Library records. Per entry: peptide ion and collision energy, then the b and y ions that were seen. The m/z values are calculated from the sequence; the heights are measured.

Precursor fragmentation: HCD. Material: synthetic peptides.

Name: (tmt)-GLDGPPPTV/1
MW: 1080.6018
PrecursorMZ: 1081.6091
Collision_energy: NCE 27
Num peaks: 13
287.192 1 b1
316.187 1 y3
400.276 6 b2
413.239 8 y4
510.292 19 y5
515.303 100 b3
567.314 8 y6
572.324 23 b4
669.377 25 b5
682.341 1 y7
766.430 5 b6
795.425 1 y8
964.530 8 b8

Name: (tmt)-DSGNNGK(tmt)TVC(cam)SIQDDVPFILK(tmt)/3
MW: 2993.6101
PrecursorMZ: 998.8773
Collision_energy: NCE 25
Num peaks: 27
345.197 8 b1
376.276 18 y1
423.786 4 y5++
489.360 11 y2
566.312 3 b7++
602.444 6 y3
616.835 3 b8++
666.370 14 b9++
746.385 8 b10++
749.512 3 y4
789.901 9 b11++
832.450 2 y12++
846.565 65 y5
910.472 16 b13++
945.633 20 y6
967.986 39 b14++
1025.499 71 b15++
1060.660 19 y7
1075.033 100 b16++
1123.560 3 b17++
1175.687 9 y8
1197.094 7 b18++
1253.636 11 b19++
1303.746 10 y9
1310.178 6 b20++
1325.717 11 y20++
1503.862 3 y11

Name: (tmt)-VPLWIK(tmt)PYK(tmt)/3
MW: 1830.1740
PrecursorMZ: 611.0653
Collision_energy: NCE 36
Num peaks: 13
329.239 42 b1
376.276 6 y1
497.328 10 y4++
539.375 5 b3
553.871 6 y5++
598.402 18 b6++
636.392 39 y3
646.910 16 y6++
703.452 4 y7++
725.455 6 b4
751.979 100 y8++
838.539 20 b5
993.650 7 y4

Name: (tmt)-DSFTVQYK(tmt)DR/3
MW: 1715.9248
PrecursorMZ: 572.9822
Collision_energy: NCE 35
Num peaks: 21
175.119 100 y1
290.146 5 y2
345.197 25 b1
405.737 3 y4++
432.229 15 b2
469.766 3 y5++
519.301 5 y6++
569.825 5 y7++
579.298 25 b3
643.359 4 y8++
647.404 3 y3
680.345 39 b4
686.875 27 y9++
714.400 4 b8++
771.914 54 b9++
779.414 15 b5
810.467 3 y4
907.472 7 b6
938.526 5 y5
1037.594 2 y6
1070.536 2 b7